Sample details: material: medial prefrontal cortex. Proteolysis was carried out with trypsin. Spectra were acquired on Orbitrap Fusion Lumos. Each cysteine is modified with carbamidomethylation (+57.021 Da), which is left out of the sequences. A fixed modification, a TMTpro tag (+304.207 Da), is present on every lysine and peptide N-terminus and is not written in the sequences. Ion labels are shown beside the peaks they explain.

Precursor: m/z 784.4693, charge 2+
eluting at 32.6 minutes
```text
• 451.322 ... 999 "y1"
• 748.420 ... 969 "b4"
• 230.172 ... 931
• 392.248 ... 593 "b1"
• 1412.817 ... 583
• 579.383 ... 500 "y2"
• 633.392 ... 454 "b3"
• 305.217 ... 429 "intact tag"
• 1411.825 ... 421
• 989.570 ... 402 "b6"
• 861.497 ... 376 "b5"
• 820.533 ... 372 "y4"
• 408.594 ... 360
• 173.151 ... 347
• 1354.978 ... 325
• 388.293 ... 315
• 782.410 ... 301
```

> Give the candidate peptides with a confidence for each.
SLQDLQQK (firm, 99%)

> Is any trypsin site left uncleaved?
Count: 0.

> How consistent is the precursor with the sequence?
m/z (calc) = 784.4686; error = +0.9 ppm.